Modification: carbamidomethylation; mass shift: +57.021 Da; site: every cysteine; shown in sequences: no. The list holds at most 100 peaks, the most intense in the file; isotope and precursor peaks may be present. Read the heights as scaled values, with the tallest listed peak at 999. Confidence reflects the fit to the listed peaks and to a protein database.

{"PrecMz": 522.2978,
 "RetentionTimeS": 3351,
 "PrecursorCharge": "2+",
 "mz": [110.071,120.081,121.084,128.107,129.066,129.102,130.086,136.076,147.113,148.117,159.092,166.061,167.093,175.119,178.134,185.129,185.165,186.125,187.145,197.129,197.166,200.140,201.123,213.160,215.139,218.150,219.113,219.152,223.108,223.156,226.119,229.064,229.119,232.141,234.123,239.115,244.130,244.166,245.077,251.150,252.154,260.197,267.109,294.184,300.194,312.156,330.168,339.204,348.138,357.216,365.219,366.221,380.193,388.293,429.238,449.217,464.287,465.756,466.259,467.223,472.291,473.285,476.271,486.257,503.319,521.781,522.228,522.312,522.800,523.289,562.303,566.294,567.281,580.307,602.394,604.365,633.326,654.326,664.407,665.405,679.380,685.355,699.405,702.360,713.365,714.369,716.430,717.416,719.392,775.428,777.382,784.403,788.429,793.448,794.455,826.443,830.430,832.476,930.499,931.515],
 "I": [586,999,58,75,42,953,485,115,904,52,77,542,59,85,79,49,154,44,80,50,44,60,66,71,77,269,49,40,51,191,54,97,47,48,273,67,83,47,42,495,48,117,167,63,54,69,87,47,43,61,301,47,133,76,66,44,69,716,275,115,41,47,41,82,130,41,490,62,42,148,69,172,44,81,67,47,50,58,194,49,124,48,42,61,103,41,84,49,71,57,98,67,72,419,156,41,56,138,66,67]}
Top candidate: IHESLVFAK
Estimated confidence: almost certain
Not ruled out: none in contention
Chemical formula: C49H78N12O13; Calculated monoisotopic mass: 1042.5811 Da; Mass error: -0.1 ppm; Explained intensity: 62%; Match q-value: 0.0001; Neutral mass: 1042.581 Da
Peak identities: 120.081 is F immonium; 129.102 is y1-H2O; 147.113 is y1; 465.756 is y8²⁺; 110.071 is H immonium; 251.150 is b2; 130.086 is y1-NH3; 793.448 is y7; 365.219 is y3; 466.259 is y8²⁺ iso1; 218.150 is y2; 664.407 is y6; 223.156 is a2; 267.109 is int. HE; 794.455 is y7 iso1; 380.193 is b3; 679.380 is b6; 467.223 is b4; 330.168 is int. ESL; 580.307 is b5; 464.287 is y4; 312.156 is int. ESL-H2O; 562.303 is b5-H2O; 239.115 is int. HE-CO; 429.238 is int. ESLV; 201.123 is y2-NH3; 930.499 is y8; 200.140 is y2-H2O; 121.084 is F immonium iso1; 775.428 is y7-H2O; 300.194 is int. SLV; 148.117 is y1 iso1; 219.113 is int. FA; 665.405 is y6 iso1; 252.154 is b2 iso1; 366.221 is y3 iso1; 449.217 is b4-H2O; 826.443 is b7; 219.152 is y2 iso1
Another precursor seems to contribute: VLLDKLESK [z=2] - 213.160 is b2; 476.271 is y4; 604.365 is y5; 719.392 is y6; 832.476 is y7

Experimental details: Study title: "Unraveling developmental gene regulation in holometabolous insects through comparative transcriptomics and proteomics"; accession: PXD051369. Organism: Bombyx mori. Sample details: material: whole animal; time: egg, freshly laid (white); stage: egg. Enzyme: trypsin. Data were collected with HCD fragmentation on Orbitrap Exploris 480.